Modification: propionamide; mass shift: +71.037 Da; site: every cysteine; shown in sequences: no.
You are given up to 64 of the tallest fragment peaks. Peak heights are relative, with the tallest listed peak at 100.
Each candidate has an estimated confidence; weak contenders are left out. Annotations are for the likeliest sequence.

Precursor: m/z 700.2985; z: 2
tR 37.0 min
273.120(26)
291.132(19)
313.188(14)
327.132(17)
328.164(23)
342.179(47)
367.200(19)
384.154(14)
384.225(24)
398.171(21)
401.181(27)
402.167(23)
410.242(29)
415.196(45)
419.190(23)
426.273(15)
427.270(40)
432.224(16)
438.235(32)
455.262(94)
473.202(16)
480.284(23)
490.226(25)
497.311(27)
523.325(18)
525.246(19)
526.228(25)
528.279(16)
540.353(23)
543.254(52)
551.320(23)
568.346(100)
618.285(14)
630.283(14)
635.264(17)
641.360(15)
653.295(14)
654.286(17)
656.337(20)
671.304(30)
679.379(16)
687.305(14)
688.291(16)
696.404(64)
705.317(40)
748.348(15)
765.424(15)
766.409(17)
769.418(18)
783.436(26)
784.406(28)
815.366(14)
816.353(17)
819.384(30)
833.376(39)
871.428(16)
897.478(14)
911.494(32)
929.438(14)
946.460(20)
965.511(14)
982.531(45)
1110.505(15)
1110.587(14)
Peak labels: 635.264: y5 | 748.348: y6 +L | 819.384: y7 +A | 1110.505: y10 +SGF | 415.196: y3-H2O
Peptide call: CDSGFALDSEER [90%]
Chemical formula: C56H86N16O24S; Theoretical neutral mass: 1398.5722 Da; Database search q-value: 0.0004; Organism: Homo sapiens

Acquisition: The sample was prepared from Homo sapiens. Recorded for this sample: material: cerebral cortex; clinical group: Alzheimer disease; extract: sarkosyl-insoluble fraction. Enzymatic digestion was performed using trypsin. Instrument of acquisition: timsTOF Pro.